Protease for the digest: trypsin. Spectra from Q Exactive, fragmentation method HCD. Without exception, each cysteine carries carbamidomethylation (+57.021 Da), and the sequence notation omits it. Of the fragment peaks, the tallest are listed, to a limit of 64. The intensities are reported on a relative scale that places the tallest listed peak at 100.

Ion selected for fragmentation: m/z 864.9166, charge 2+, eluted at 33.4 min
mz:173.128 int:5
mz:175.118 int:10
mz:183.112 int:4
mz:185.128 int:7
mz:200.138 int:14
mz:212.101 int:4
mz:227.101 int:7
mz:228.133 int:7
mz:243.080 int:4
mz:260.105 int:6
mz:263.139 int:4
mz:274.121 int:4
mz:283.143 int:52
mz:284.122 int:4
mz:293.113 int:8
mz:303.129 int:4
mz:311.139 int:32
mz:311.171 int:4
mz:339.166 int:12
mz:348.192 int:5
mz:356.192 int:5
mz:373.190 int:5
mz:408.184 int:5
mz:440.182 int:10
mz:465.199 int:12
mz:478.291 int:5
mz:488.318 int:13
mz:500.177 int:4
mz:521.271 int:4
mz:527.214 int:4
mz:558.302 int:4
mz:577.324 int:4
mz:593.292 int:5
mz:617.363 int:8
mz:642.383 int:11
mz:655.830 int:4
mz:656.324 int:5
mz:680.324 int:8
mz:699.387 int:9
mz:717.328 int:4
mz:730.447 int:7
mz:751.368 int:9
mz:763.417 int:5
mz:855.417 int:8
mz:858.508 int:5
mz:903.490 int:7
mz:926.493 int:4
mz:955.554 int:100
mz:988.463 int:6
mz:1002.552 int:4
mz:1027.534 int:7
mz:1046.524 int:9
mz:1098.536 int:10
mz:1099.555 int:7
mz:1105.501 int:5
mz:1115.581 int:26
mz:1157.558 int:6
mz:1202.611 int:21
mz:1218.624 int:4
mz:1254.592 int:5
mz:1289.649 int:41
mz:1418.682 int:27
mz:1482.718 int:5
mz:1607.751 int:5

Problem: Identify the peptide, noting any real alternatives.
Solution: FYESSCPQLESIIR, secure, 99%

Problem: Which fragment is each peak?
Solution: 175.118 -> y1, 283.143 -> a2, 293.113 -> internal-YE, 311.139 -> b2, 440.182 -> b3, 478.291 -> y8++, 488.318 -> y4, 527.214 -> b4, 558.302 -> y9++, 593.292 -> y10-NH3++, 617.363 -> y5, 730.447 -> y6, 858.508 -> y7, 955.554 -> y8, 1115.581 -> y9, 1202.611 -> y10, 1289.649 -> y11, 1418.682 -> y12

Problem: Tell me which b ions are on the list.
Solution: b2, b3 and b4.

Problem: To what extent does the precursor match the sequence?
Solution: We calculate m/z 864.9167, so the error is -0.1 ppm.

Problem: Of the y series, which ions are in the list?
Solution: y1, y4, y5, y6, y7, y8, y9, y10, y11 and y12.